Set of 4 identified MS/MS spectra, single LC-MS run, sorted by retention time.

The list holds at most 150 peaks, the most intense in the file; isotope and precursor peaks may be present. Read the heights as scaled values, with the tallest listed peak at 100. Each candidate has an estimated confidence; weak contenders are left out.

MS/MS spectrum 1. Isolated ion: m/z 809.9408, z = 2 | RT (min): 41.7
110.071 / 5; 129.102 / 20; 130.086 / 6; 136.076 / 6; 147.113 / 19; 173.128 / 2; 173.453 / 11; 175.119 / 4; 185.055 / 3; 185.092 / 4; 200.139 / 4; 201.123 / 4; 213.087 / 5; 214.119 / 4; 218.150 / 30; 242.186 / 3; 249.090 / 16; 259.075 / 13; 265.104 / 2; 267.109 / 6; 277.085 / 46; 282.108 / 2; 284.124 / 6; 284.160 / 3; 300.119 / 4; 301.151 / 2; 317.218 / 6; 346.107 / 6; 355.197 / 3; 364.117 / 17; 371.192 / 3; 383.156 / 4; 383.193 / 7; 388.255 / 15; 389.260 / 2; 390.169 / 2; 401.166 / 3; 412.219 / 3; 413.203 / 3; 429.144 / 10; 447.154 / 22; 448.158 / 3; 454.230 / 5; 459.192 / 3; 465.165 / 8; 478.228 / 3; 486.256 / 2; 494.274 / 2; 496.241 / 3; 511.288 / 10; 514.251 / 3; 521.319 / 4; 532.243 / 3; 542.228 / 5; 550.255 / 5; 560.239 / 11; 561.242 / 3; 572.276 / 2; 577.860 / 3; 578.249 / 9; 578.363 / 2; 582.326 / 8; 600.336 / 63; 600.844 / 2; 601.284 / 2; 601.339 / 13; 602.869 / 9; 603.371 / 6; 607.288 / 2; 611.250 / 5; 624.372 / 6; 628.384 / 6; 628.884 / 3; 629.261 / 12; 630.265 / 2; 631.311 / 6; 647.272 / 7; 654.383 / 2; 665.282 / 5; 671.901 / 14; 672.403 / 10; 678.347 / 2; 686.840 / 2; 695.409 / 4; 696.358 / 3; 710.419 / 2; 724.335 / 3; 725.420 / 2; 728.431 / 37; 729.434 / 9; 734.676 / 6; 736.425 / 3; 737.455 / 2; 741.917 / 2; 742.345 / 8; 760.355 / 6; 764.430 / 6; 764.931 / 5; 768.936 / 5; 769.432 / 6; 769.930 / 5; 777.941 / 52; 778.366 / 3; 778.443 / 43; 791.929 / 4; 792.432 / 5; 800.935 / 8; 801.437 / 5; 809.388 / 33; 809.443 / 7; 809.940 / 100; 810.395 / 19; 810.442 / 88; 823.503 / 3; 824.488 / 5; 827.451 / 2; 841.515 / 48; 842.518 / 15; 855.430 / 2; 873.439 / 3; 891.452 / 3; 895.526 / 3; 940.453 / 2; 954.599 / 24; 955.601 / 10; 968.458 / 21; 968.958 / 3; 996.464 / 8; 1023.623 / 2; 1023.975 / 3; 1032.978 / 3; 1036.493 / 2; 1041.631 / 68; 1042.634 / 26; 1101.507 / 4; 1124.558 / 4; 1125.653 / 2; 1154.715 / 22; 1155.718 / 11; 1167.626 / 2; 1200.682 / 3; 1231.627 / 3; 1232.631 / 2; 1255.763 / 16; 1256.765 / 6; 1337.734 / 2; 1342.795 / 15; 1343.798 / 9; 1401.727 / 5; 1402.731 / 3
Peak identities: 129.102 is y1-H2O; 130.086 is y1-NH3; 147.113 is y1; 200.139 is y2-H2O; 201.123 is y2-NH3; 213.087 is b2-CH4SO; 218.150 is y2; 242.186 is internal IK; 249.090 is a2; 259.075 is b2-H2O; 277.085 is b2; 284.124 is internal PDA; 300.119 is b3-CH4SO; 317.218 is y3; 346.107 is b3-H2O; 364.117 is b3; 383.193 is internal PDAV; 388.255 is y4; 389.260 is y4 M+1; 401.166 is b4-CH4SO; 412.219 is internal KPDA; 447.154 is b4-H2O; 448.158 is b4-H2O M+1; 454.230 is internal PDAVA; 465.165 is b4; 486.256 is y5-NH3; 514.251 is b5-CH4SO; 521.319 is y10++; 550.255 is a5; 560.239 is b5-H2O; 561.242 is b5-H2O M+1; 577.860 is y11++; 578.249 is b5; 578.363 is y11++ M+1; 582.326 is y6-H2O; 600.336 is y6; 601.284 is b6-CH4SO; 601.339 is y6 M+1; 628.384 is y12++; 628.884 is y12++ M+1; 647.272 is b6-H2O; 665.282 is b6; 671.901 is y13++; 672.403 is y13++ M+1; 710.419 is y7-H2O; 728.431 is y7; 729.434 is y7 M+1; 736.425 is y14++; 760.355 is b7-H2O; 777.941 is parent-CH4SO++; 778.366 is b7; 778.443 is parent-CH4SO++ M+1; 800.935 is parent-H2O++; 801.437 is parent-H2O++ M+1; 809.940 is parent++; 810.442 is parent++ M+1; 823.503 is y8-H2O; 824.488 is y8-NH3; 827.451 is b8-CH4SO; 841.515 is y8; 842.518 is y8 M+1; 873.439 is b8-H2O; 891.452 is b8; 954.599 is y9; 955.601 is y9 M+1; 1023.623 is y10-H2O; 1041.631 is y10; 1042.634 is y10 M+1; 1154.715 is y11; 1155.718 is y11 M+1; 1167.626 is b11-CH4SO; 1231.627 is b11; 1232.631 is b11 M+1; 1255.763 is y12; 1256.765 is y12 M+1; 1337.734 is b13-CH4SO; 1342.795 is y13; 1343.798 is y13 M+1; 1401.727 is b13; 1402.731 is b13 M+1
Peptide call: M(ox)ESTLSIIKPDAVAK
Posterior probability: 99%
Close rivals: none found
Elemental formula: C70H123N17O24S | Precursor mass error: +1.4 ppm | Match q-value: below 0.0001 | Protein match: Nucleoside diphosphate kinase (ndk, A0AA86AJ08) | Order taken from the database: P10-D11
Likely interfering peptide: KVHEPSFEVDHKADYETLER, charge 3, m/z 810.40; its peaks: 175.119 is y1; 494.274 is b4; 810.395 is y6; 996.464 is y8; 1124.558 is y9

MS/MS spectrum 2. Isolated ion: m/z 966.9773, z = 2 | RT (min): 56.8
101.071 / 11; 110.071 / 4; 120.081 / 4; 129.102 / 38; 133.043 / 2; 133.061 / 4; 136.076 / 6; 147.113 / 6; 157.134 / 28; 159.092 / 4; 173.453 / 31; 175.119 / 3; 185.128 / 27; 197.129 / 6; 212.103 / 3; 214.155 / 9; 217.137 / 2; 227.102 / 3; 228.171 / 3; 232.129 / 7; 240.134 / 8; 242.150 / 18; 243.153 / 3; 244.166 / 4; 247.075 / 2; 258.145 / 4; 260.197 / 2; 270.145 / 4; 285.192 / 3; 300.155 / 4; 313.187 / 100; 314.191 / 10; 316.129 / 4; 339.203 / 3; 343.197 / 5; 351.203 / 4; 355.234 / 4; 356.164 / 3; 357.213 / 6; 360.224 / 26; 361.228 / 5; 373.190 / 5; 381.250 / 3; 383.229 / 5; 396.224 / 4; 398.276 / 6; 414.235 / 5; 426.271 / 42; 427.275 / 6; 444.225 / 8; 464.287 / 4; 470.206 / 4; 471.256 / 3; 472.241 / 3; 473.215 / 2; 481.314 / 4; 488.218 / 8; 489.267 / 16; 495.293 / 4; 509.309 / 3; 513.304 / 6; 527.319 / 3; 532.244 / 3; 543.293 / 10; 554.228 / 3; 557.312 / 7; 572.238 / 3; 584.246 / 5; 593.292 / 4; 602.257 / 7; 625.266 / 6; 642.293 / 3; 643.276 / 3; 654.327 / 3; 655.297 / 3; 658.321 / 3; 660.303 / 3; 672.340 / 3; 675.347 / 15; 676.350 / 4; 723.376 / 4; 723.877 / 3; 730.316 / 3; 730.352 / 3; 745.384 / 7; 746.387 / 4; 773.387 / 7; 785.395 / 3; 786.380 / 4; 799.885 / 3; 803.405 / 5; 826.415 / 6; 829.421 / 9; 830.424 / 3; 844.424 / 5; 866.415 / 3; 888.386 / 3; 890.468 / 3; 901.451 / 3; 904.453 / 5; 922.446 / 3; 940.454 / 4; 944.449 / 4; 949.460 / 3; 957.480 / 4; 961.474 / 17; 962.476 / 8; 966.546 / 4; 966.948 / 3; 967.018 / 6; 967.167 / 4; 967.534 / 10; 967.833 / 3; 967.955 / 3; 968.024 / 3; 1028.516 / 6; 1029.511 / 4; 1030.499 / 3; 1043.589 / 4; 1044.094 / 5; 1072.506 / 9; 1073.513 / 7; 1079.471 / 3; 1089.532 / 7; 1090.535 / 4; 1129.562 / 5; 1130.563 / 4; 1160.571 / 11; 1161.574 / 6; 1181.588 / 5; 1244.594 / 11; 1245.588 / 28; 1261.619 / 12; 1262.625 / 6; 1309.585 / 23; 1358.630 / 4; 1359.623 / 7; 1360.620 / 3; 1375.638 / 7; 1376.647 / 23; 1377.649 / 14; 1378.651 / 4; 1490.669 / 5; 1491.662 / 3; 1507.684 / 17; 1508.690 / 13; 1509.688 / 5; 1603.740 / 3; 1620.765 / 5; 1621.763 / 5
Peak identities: 101.071 is immonium Q; 133.061 is y1; 157.134 is a2; 159.092 is immonium W; 185.128 is b2; 214.155 is internal IQ-CO; 228.171 is internal KV; 232.129 is y2; 240.134 is internal EK-H2O; 242.150 is internal IQ; 243.153 is internal IQ M+1; 247.075 is internal MD; 258.145 is internal EK; 285.192 is a3; 313.187 is b3; 314.191 is b3 M+1; 316.129 is internal WE; 339.203 is internal EKV-H2O; 343.197 is y3-NH3; 355.234 is internal IQL; 357.213 is internal EKV; 360.224 is y3; 361.228 is y3 M+1; 373.190 is internal QLM; 398.276 is a4; 426.271 is b4; 427.275 is b4 M+1; 444.225 is internal WEK; 471.256 is y4-H2O; 472.241 is y4-NH3; 473.215 is internal GTQW; 488.218 is internal QLMD; 489.267 is y4; 543.293 is internal WEKV; 557.312 is b5; 654.327 is b6-H2O; 658.321 is y5-NH3; 672.340 is b6; 675.347 is y5; 676.350 is y5 M+1; 773.387 is b7; 785.395 is y6-H2O; 786.380 is y6-NH3; 803.405 is y6; 826.415 is b8-H2O; 844.424 is b8; 904.453 is y7; 922.446 is y16-H2O++; 944.449 is y8-NH3; 961.474 is y8; 962.476 is y8 M+1; 1072.506 is y9-NH3; 1073.513 is y9-NH3 M+1; 1089.532 is y9; 1090.535 is y9 M+1; 1160.571 is y10; 1161.574 is y10 M+1; 1244.594 is y11-NH3; 1261.619 is y11; 1262.625 is y11 M+1; 1358.630 is y12-H2O; 1359.623 is y12-NH3; 1360.620 is y12-NH3 M+1; 1376.647 is y12; 1377.649 is y12 M+1; 1378.651 is y12 M+2; 1490.669 is y13-NH3; 1491.662 is y13-NH3 M+1; 1507.684 is y13; 1508.690 is y13 M+1; 1509.688 is y13 M+2; 1603.740 is y14-NH3; 1620.765 is y14; 1621.763 is y14 M+1
Peptide call: AIQLMDTAQGTQWEKVN
Posterior probability: 99%
Close rivals: none found
Elemental formula: C83H133N23O28S | Precursor mass error: -0.6 ppm | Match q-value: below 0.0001 | Protein match: Cysteine--tRNA ligase (cysS, A0AA86ALN0) | Order taken from the database: A1-I2

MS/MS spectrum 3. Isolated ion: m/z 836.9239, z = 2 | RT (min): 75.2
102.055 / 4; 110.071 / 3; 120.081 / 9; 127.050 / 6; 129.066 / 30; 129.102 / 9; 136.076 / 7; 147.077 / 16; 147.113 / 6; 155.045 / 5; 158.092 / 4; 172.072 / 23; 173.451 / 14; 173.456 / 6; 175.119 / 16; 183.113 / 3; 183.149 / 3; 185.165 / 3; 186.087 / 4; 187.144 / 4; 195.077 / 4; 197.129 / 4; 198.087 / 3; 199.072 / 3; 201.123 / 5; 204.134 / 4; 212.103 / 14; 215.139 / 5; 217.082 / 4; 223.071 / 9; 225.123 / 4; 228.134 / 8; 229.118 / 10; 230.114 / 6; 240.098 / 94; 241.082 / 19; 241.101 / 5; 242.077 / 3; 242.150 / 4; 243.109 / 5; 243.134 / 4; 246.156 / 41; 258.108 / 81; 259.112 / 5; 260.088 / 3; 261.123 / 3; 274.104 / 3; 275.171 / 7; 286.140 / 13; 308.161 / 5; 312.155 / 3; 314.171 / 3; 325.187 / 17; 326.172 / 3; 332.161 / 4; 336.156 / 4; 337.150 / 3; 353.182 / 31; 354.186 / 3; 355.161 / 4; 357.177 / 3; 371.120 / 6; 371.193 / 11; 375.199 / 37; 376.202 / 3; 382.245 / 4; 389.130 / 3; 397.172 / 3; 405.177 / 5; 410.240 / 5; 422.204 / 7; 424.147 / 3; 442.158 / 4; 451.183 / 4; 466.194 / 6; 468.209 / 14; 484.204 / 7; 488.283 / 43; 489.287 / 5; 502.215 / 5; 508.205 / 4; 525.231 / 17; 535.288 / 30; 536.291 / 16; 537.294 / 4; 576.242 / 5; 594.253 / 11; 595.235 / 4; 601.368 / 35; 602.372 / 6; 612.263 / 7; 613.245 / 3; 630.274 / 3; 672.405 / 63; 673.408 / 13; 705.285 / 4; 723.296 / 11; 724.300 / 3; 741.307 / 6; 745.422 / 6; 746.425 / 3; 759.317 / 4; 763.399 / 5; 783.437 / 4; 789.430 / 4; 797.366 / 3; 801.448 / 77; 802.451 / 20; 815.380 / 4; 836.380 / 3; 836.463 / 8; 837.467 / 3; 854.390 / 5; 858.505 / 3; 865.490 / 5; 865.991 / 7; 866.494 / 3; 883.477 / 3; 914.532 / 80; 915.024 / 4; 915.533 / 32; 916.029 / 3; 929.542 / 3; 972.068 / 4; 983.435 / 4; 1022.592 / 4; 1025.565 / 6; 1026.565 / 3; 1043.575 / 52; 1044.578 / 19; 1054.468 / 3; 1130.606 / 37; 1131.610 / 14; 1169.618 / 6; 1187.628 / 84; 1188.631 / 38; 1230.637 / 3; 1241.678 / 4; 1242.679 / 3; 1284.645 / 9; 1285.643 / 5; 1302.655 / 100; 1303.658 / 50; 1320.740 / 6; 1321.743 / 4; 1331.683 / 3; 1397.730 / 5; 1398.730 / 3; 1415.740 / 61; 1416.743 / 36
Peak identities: 102.055 is a1; 158.092 is y1-NH3; 175.119 is y1; 199.072 is internal SE-H2O; 201.123 is internal LD-CO; 215.139 is internal EL-CO; 217.082 is internal SE; 225.123 is internal EL-H2O; 229.118 is internal LD; 230.114 is a2; 240.098 is b2-H2O; 241.082 is b2-NH3; 241.101 is b2-H2O M+1; 242.077 is internal DGS-H2O; 242.150 is internal QL; 243.134 is internal EL; 246.156 is y2; 258.108 is b2; 259.112 is b2 M+1; 260.088 is internal DGS; 274.104 is internal GSE; 286.140 is internal LDG; 314.171 is internal LEA; 353.182 is b3-H2O; 354.186 is b3-H2O M+1; 357.177 is internal QLD; 371.193 is b3; 375.199 is y3; 376.202 is y3 M+1; 389.130 is internal DGSE; 468.209 is b4-H2O; 488.283 is y4; 489.287 is y4 M+1; 525.231 is b5-H2O; 601.368 is y5; 602.372 is y5 M+1; 612.263 is b6-H2O; 613.245 is b6-NH3; 630.274 is b6; 672.405 is y6; 673.408 is y6 M+1; 741.307 is b7-H2O; 759.317 is b7; 763.399 is y14-H2O++; 783.437 is y7-H2O; 801.448 is y7; 802.451 is y7 M+1; 854.390 is b8-H2O; 914.532 is y8; 915.533 is y8 M+1; 983.435 is b9-H2O; 1025.565 is y9-H2O; 1026.565 is y9-H2O M+1; 1043.575 is y9; 1044.578 is y9 M+1; 1054.468 is b10-H2O; 1130.606 is y10; 1131.610 is y10 M+1; 1169.618 is y11-H2O; 1187.628 is y11; 1188.631 is y11 M+1; 1284.645 is y12-H2O; 1285.643 is y12-H2O M+1; 1302.655 is y12; 1303.658 is y12 M+1; 1397.730 is y13-H2O; 1398.730 is y13-H2O M+1; 1415.740 is y13; 1416.743 is y13 M+1
Peptide call: EQLDGSELEALLEAR
Posterior probability: 99%
Close rivals: none found
Elemental formula: C70H117N19O28 | Precursor mass error: +1.0 ppm | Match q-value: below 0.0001 | Protein match: Ferredoxin thioredoxin reductase-like protein (SMUL_0948, A0AA86AK55) | Order taken from the database: E1-Q2

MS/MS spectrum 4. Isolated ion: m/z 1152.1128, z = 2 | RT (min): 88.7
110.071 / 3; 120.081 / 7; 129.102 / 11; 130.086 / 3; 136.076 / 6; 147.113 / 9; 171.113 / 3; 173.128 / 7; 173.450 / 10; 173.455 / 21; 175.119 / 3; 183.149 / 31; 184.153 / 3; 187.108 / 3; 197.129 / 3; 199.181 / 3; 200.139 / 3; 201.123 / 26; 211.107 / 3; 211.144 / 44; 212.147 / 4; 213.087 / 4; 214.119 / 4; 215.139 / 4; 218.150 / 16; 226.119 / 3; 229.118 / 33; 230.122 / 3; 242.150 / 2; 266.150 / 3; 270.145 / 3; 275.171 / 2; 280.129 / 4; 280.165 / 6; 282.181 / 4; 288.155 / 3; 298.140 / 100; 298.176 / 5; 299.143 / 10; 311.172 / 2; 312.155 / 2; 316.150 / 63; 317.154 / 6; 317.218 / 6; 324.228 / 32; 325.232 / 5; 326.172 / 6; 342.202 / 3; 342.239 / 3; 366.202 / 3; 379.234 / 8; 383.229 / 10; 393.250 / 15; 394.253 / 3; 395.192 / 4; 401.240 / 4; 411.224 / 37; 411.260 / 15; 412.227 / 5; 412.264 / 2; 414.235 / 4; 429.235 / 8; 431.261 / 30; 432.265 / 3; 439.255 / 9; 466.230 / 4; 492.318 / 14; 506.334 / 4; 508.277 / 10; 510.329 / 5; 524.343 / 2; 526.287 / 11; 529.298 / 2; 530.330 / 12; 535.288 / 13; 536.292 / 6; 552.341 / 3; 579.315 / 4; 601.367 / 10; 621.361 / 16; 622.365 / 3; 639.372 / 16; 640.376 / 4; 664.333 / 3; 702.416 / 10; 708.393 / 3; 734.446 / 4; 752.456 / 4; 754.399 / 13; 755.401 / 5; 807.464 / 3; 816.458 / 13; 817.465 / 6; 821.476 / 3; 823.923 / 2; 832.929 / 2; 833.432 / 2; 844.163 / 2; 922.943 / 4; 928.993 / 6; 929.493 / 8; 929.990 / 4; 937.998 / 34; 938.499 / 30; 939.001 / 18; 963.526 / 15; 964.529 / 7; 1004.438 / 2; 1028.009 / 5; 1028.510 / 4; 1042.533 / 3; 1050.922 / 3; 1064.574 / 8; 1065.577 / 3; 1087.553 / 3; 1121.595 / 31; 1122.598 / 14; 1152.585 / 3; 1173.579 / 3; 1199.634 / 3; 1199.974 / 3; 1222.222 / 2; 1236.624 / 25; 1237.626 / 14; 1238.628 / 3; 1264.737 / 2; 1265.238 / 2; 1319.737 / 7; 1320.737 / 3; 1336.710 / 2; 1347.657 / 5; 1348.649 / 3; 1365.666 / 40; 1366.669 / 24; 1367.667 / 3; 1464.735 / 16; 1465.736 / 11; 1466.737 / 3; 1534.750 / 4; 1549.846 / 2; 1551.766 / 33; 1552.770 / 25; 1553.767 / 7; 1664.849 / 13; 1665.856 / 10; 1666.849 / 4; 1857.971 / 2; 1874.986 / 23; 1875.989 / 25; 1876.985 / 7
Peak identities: 120.081 is immonium F; 129.102 is y1-H2O; 130.086 is y1-NH3; 147.113 is y1; 171.113 is internal AV; 183.149 is internal IP-CO; 184.153 is internal IP-CO M+1; 187.108 is internal SV; 200.139 is y2-H2O; 201.123 is a2; 211.107 is b2-H2O; 211.144 is internal IP; 212.147 is internal IP M+1; 214.119 is internal VN; 218.150 is y2; 229.118 is b2; 230.122 is b2 M+1; 280.165 is internal SIP-H2O; 288.155 is a3; 298.140 is b3-H2O; 298.176 is internal SIP; 299.143 is b3-H2O M+1; 316.150 is b3; 317.154 is b3 M+1; 317.218 is y3; 324.228 is internal IPI; 325.232 is internal IPI M+1; 401.240 is a4; 411.224 is b4-H2O; 411.260 is internal LSIP; 412.227 is b4-H2O M+1; 412.264 is internal LSIP M+1; 414.235 is y4-NH3; 429.235 is b4; 431.261 is y4; 432.265 is y4 M+1; 508.277 is b5-H2O; 510.329 is internal PILSV; 526.287 is b5; 530.330 is y5; 601.367 is y6; 621.361 is b6-H2O; 622.365 is b6-H2O M+1; 639.372 is b6; 640.376 is b6 M+1; 702.416 is y7; 734.446 is b7-H2O; 752.456 is b7; 816.458 is y8; 817.465 is y8 M+1; 821.476 is b8-H2O; 823.923 is y16-H2O++; 832.929 is y16++; 833.432 is y16++ M+1; 928.993 is y18-H2O++; 929.493 is y18-NH3++; 929.990 is y18-NH3++ M+1; 937.998 is y18++; 938.499 is y18++ M+1; 939.001 is y18++ M+2; 963.526 is y9; 964.529 is y9 M+1; 1064.574 is y10; 1065.577 is y10 M+1; 1121.595 is y11; 1122.598 is y11 M+1; 1236.624 is y12; 1237.626 is y12 M+1; 1238.628 is y12 M+2; 1347.657 is y13-H2O; 1365.666 is y13; 1366.669 is y13 M+1; 1367.667 is y13 M+2; 1464.735 is y14; 1465.736 is y14 M+1; 1466.737 is y14 M+2; 1534.750 is y15-NH3; 1551.766 is y15; 1552.770 is y15 M+1; 1553.767 is y15 M+2; 1664.849 is y16; 1665.856 is y16 M+1; 1666.849 is y16 M+2; 1857.971 is y18-NH3; 1874.986 is y18; 1875.989 is y18 M+1; 1876.985 is y18 M+2
Peptide call: DLSIPILSVEDGTFNTAVNVAK
Posterior probability: 99%
Close rivals: none found
Elemental formula: C102H167N25O35 | Precursor mass error: +2.3 ppm | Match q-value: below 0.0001 | Protein match: Phosphate acetyltransferase (pta, A0AA86DY27) | Order taken from the database: D1-L2

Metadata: The study's record names Sulfurospirillum multivorans and Sulfurospirillum cavolei NBRC 109482. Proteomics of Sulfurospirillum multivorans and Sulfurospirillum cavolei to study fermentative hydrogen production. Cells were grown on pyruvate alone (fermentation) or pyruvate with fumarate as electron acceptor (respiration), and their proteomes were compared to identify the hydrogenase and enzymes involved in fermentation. Sample conditions: material: cells; extract: crude extract, short SDS gel cleanup. Digest: trypsin. Precursors were fragmented using HCD; instrument: Orbitrap Fusion.